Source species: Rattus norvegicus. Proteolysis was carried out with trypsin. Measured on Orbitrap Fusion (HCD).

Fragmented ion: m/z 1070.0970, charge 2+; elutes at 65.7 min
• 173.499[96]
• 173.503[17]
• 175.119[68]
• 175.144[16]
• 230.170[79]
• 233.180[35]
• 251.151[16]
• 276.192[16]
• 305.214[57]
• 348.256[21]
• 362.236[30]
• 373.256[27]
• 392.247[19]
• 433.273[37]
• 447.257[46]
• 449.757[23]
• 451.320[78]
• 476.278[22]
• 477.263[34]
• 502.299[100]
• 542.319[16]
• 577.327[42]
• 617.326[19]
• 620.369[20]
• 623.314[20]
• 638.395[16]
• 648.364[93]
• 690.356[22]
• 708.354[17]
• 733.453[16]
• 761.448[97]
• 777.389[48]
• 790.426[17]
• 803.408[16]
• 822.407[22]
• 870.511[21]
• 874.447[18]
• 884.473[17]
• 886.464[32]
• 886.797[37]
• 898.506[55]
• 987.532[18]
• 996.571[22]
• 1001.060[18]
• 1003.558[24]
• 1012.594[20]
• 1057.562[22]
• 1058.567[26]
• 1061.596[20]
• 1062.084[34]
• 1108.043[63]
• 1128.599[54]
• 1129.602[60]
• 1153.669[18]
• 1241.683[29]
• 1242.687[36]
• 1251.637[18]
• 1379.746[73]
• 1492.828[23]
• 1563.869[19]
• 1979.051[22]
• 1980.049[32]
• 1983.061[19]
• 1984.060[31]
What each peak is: 175.119 y1, 305.214 tag ion, 362.236 b1, 373.256 y3, 476.278 b2, 502.299 y4, 577.327 b3, 617.326 y5, 620.369 a4, 648.364 b4, 733.453 a5, 761.448 b5, 870.511 a6, 898.506 b6, 1057.562 y10, 1058.567 y10 13C, 1128.599 y11, 1129.602 y11 13C, 1153.669 b9, 1241.683 y12, 1242.687 y12 13C
Call: [TMTpro]-GNTALHIAALAGQDEVVR (confident)
Modified residues: a TMTpro tag on the N-terminus
Theoretical neutral mass: 2138.1769 Da
Precursor mass error: +1.2 ppm
Explained intensity: 41%
Bond coverage: 13 of 17
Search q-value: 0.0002
From protein: Ankyrin 1 (Ank1, A0A8I5ZJ94)
Species: Rattus norvegicus
Measured neutral mass: 2138.179 Da
Order not shown by the fragments: L10-Q13